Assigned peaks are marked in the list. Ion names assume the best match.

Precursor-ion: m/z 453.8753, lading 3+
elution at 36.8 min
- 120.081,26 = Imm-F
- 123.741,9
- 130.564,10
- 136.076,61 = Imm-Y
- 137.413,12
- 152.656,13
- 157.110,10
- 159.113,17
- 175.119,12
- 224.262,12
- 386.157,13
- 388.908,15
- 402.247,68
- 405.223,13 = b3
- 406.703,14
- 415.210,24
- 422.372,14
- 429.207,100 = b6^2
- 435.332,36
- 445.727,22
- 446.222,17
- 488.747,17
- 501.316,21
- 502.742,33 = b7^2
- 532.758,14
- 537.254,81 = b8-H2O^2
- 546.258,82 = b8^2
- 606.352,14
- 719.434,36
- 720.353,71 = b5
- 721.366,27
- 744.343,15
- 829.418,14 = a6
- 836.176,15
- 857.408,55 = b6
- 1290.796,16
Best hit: RTFWEHFSYS
Probability: 0.99
Could also be: none
PTMs: none
Molecular formula: C65H82N16O17
Monoisotopic mass: 1358.6044 Da
Mass error: -0.2 ppm
Bonds covered: 5 of 9
Taxon: Ferrimicrobium acidiphilum
Observed mass: 1358.604 Da
Residues the ladder does not order: R1-F3, W4-E5, Y9-S10

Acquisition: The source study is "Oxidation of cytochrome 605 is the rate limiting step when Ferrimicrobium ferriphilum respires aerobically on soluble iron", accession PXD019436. Source organism: Ferrimicrobium acidiphilum DSM 19497. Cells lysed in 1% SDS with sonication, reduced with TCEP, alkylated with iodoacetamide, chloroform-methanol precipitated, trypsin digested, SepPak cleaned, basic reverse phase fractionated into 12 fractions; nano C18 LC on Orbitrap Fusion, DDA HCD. Proteolysis was carried out with trypsin. Spectra from Orbitrap Fusion, fragmentation method HCD.